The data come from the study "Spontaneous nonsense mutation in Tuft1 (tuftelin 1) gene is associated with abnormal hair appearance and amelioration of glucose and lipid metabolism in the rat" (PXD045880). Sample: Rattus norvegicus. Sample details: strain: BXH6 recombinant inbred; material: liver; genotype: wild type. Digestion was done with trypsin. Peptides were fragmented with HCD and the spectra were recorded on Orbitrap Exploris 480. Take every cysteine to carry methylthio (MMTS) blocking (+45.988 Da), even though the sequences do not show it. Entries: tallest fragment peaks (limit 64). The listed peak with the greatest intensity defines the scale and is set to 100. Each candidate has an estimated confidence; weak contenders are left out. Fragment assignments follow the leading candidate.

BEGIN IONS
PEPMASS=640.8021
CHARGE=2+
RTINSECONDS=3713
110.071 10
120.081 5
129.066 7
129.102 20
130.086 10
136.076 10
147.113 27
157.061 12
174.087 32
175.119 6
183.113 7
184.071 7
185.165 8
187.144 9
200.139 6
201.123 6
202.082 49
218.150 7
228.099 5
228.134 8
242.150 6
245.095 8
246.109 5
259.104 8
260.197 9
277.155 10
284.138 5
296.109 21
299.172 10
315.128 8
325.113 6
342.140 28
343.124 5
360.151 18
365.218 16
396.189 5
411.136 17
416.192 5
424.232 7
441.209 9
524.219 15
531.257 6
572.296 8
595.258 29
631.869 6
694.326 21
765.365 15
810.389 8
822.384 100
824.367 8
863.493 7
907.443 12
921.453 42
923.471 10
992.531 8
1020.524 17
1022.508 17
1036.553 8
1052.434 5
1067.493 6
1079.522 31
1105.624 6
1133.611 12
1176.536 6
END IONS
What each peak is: {"147.113": "y1 +K", "296.109": "y2 +C", "411.136": "y3 +D", "524.219": "y4 +L", "595.258": "y5 +A", "694.326": "y6 +V", "765.365": "y7 +A", "822.384": "y8 +G", "921.453": "y9 +V", "1022.508": "y10 +T", "1079.522": "y11 +G", "202.082": "b2 +NS", "259.104": "b3 +G", "360.151": "b4 +T", "129.102": "y1-18", "130.086": "y1-17", "531.257": "y11-18^2", "184.071": "b2-18", "342.140": "b4-18", "343.124": "b4-17", "441.209": "b5-18", "174.087": "a2", "129.066": "int. GA", "183.113": "int. TV-18", "201.123": "int. TV", "228.099": "int. SGT-18", "228.134": "int. VGA", "242.150": "int. AVA", "246.109": "int. SGT", "299.172": "int. GAVA"}
Interpretation: NSGTVGAVALDCK [very high, 99%]
PTMs: only the fixed ones
Explained intensity: 67%
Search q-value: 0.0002
From protein: Isoaspartyl peptidase/L-asparaginase (Asrgl1, Q8VI04)
Location: 188-200
Measured neutral mass: 1279.590 Da